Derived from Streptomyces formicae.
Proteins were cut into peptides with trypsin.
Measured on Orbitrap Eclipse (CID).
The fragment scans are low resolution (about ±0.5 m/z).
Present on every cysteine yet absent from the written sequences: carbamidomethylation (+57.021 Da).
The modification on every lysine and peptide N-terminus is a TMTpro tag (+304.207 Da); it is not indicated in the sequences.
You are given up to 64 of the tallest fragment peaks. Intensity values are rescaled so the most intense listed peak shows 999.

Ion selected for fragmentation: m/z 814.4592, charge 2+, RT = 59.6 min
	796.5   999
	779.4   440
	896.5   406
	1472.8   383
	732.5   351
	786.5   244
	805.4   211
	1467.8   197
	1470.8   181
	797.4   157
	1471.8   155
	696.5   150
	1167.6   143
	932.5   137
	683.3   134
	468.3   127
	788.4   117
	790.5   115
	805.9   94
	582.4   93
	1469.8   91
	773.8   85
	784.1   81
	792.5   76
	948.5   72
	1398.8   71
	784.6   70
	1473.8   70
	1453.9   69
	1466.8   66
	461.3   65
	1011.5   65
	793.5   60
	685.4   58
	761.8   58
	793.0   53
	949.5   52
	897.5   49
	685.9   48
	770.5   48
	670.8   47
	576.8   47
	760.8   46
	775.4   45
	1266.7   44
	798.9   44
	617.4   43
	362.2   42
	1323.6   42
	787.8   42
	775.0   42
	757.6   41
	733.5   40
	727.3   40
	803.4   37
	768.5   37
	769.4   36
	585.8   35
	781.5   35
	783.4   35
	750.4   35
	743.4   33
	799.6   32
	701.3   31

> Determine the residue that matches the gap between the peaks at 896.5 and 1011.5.
The gap is 115.0, which matches aspartate (D), residue mass 115.0.

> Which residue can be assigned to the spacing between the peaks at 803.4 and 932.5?
The gap is 129.1, which matches glutamate (E), residue mass 129.0.

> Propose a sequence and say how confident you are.
1. GVGVDAEHTIGIR - 99%

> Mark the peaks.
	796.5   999 [?]
	779.4   440 [?]
	896.5   406 [y8]
	1472.8   383 [?]
	732.5   351 [b5]
	786.5   244 [?]
	805.4   211 [precursor-H2O 2+]
	1467.8   197 [?]
	1470.8   181 [?]
	797.4   157 [?]
	1471.8   155 [?]
	696.5   150 [y6]
	1167.6   143 [y11]
	932.5   137 [b7]
	683.3   134 [?]
	468.3   127 [?]
	788.4   117 [?]
	790.5   115 [?]
	805.9   94 [?]
	582.4   93 [?]
	1469.8   91 [?]
	773.8   85 [?]
	784.1   81 [?]
	792.5   76 [?]
	948.5   72 [?]
	1398.8   71 [?]
	784.6   70 [?]
	1473.8   70 [?]
	1453.9   69 [b12]
	1466.8   66 [?]
	461.3   65 [b2]
	1011.5   65 [y9]
	793.5   60 [?]
	685.4   58 [?]
	761.8   58 [?]
	793.0   53 [?]
	949.5   52 [?]
	897.5   49 [y8 iso1]
	685.9   48 [?]
	770.5   48 [?]
	670.8   47 [?]
	576.8   47 [?]
	760.8   46 [?]
	775.4   45 [?]
	1266.7   44 [y12]
	798.9   44 [?]
	617.4   43 [b4]
	362.2   42 [b1]
	1323.6   42 [?]
	787.8   42 [?]
	775.0   42 [?]
	757.6   41 [?]
	733.5   40 [b5 iso1]
	727.3   40 [?]
	803.4   37 [b6]
	768.5   37 [?]
	769.4   36 [?]
	585.8   35 [?]
	781.5   35 [?]
	783.4   35 [?]
	750.4   35 [?]
	743.4   33 [?]
	799.6   32 [?]
	701.3   31 [?]